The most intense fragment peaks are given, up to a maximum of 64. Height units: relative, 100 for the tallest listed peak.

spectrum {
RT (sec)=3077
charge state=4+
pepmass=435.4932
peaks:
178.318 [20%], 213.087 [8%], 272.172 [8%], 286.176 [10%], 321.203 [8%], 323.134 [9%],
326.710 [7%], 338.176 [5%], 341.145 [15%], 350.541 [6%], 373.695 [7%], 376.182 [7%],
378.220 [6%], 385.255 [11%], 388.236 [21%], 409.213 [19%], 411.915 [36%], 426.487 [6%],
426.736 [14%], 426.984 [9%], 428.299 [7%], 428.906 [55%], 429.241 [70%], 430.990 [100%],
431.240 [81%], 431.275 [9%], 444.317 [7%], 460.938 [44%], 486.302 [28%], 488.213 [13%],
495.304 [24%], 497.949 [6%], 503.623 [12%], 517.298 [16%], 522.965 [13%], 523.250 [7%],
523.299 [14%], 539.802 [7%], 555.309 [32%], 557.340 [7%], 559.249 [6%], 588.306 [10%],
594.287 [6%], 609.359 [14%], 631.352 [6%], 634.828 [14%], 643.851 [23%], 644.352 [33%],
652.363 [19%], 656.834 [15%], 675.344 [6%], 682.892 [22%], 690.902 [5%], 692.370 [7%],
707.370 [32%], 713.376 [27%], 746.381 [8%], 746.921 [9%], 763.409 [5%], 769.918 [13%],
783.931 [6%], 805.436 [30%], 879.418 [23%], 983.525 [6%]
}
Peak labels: 444.317 y4, 326.710 y6++, 350.541 y10+++, 388.236 y11+++, 411.915 y12+++, 690.902 y13++, 460.938 y13+++, 503.623 y14+++, 428.299 z4, 431.275 z8++, 517.298 z10++, 609.359 z12++, 682.892 z13++, 746.921 z14++, 376.182 c3, 523.250 c4, 594.287 c5, 707.370 c6, 879.418 c8, 588.306 c11++, 656.834 c12++, 713.376 c13++, 769.918 c14++, 805.436 c15++, 213.087 b2-H2O, 341.145 b3-H2O, 488.213 b4-H2O, 559.249 b5-H2O, 430.990 p-H2O++++, 431.240 p-H2O++++ M+1
Likeliest peptide: ETQFALDGKPAHIIAK - very strong, 99%
Modifications: none
Molecular formula: C79H127N21O23
Precursor error: +1.3 ppm
Explained intensity: 54%
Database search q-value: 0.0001
Order not fixed by the main ion series: E1-T2, D7-G8, K9-P10
Apparently also in the isolation window: FRELEAATIPR, 3+, precursor 434.91. Ions: 272.172 y2, 385.255 y3, 486.302 y4, 557.340 y5, 675.344 b5, 746.381 b6

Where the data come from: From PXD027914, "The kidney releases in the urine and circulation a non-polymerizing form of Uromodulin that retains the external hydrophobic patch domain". Recorded for this sample: organism: Homo sapiens; method: Orbitrap Fusion Lumos, trypsin digest, EThcD. Enzyme used for proteolysis: trypsin. Fragmentation: EThcD.